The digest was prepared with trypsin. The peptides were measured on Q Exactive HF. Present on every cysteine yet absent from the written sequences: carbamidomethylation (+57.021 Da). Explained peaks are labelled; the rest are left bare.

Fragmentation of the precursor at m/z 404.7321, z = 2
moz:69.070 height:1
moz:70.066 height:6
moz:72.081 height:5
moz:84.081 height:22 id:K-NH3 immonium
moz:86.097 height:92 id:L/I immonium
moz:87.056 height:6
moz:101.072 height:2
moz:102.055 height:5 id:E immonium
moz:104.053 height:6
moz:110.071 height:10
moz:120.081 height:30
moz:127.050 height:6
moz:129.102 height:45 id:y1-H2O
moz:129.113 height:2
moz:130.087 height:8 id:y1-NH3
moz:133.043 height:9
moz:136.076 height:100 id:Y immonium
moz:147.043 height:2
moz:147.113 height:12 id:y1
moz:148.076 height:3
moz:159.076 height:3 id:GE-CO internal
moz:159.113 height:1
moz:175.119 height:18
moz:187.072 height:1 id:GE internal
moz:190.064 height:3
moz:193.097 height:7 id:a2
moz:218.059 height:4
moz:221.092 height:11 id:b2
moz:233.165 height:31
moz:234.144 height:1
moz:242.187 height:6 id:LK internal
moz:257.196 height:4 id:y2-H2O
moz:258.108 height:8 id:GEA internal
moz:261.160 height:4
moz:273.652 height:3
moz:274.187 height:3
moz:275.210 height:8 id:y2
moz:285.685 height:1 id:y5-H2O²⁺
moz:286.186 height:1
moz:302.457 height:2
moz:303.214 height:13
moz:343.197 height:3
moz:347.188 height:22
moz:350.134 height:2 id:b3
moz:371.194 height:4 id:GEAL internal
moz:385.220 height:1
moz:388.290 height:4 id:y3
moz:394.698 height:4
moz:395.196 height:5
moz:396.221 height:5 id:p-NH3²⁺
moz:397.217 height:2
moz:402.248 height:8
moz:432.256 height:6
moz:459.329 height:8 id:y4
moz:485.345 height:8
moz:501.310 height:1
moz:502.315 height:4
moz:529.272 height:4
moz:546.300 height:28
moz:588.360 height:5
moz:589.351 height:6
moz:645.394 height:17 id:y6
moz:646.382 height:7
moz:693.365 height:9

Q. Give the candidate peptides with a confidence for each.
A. YGEALKK (secure)

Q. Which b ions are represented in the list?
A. b2 and b3.

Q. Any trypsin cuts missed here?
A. Missed sites: 1, after K6.

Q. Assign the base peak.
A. The peak at m/z 136.076 is Y immonium: the immonium ion of tyrosine.